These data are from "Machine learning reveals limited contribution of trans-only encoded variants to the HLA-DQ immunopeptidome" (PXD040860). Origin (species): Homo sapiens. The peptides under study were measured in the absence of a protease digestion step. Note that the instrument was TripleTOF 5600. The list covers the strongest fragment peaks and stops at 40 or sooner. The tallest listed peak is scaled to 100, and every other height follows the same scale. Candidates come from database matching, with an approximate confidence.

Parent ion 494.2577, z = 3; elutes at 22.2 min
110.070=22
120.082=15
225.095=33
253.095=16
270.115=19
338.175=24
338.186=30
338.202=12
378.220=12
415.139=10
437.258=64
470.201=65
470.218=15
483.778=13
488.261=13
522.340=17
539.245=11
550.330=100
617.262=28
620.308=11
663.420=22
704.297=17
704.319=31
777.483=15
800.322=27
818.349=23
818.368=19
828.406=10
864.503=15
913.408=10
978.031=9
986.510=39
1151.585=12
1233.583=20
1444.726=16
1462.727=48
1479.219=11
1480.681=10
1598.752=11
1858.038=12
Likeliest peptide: SHLVIINSFAEHN, probability 0.99
Modified residues: none | Elemental formula: C66H101N19O20 | Share of listed intensity explained: 59% | From protein: C-type lectin domain family 17, member A (CLEC17A, Q6ZS10) | Species: Homo sapiens | Order not fixed by the main ion series: S1-H2, A10-E11, H12-N13
Identified fragments: H immonium (110.070); F immonium (120.082); b2 (225.095); y2-NH3 (253.095); y2 (270.115); b3 (338.186); b4 (437.258); y4 (470.201); precursor-H2O+++ (488.261); a5 (522.340); b5 (550.330); y5 (617.262); b6 (663.420); y6 (704.297); y7-H2O (800.322); y7 (818.349); b8 (864.503); y8-H2O (913.408)